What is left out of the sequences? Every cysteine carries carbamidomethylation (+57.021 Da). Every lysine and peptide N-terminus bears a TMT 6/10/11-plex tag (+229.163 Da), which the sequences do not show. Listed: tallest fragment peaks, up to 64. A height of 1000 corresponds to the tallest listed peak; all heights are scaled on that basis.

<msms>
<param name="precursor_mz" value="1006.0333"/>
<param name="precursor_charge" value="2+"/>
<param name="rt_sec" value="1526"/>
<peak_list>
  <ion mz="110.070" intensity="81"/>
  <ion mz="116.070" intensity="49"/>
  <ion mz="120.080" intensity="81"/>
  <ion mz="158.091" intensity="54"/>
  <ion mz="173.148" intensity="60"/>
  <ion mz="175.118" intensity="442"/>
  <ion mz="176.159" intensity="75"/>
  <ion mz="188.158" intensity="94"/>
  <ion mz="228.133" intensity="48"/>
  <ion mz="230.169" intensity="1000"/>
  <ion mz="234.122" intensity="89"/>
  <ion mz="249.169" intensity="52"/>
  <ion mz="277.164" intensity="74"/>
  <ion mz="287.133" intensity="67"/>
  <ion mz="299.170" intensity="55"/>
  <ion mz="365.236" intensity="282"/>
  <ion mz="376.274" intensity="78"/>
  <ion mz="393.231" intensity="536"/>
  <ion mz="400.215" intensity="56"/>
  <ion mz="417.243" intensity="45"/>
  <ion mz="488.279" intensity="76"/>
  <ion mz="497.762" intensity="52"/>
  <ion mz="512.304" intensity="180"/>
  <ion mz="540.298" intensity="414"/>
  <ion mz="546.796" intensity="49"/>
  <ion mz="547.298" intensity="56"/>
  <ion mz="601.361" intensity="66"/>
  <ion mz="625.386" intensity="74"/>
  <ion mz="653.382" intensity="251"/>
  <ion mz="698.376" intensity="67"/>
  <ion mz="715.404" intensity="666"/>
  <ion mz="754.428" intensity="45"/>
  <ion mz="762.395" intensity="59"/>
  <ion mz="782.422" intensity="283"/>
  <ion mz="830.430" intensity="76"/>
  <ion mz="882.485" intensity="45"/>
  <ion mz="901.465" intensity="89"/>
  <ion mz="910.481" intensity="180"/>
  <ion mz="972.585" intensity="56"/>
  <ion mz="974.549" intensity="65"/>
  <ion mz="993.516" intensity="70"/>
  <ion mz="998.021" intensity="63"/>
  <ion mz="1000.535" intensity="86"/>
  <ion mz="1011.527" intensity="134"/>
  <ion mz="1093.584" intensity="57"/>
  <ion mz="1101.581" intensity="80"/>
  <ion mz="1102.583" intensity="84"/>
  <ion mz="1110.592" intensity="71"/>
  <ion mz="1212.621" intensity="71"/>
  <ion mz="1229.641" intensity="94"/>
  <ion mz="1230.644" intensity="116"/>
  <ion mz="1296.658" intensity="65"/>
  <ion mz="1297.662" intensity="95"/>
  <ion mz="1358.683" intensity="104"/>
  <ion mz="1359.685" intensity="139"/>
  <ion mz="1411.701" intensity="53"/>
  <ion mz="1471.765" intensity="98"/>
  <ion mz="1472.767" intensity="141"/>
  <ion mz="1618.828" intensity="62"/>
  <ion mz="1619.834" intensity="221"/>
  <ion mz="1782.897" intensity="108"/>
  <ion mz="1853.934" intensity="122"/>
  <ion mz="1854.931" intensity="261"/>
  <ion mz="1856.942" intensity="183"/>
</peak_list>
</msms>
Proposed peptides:
* YFLEQTVADNLALER, probability 0.99
Mods: only the fixed ones | Theoretical neutral mass: 2010.0625 Da | Matched intensity: 76% | Bonds covered: 13 of 14 | Measured neutral mass: 2010.052 Da
Peak annotations:
175.12 → y1
417.24 → y3
488.28 → y4
601.36 → y5
715.40 → y6
830.43 → y7
901.47 → y8
1000.54 → y9
1101.58 → y10
1229.64 → y11
1358.68 → y12
1471.77 → y13
1618.83 → y14
393.23 → b1
540.30 → b2
653.38 → b3
782.42 → b4
910.48 → b5
1011.53 → b6
1110.59 → b7
1296.66 → b9
158.09 → y1-NH3
287.13 → y2-NH3
400.22 → y3-NH3
698.38 → y6-NH3
1212.62 → y11-NH3
993.52 → b6-H2O
365.24 → a1
512.30 → a2
625.39 → a3
754.43 → a4
882.49 → a5
228.13 → internal NL
299.17 → internal NLA
120.08 → Imm-F
230.17 → cleaved tag
1102.58 → y10 isotope
1230.64 → y11 isotope
1297.66 → b9 isotope
1359.69 → y12 isotope
1472.77 → y13 isotope

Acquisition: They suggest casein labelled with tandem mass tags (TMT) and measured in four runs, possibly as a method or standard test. Digestion enzyme: trypsin. The technique used to fragment the peptides was HCD.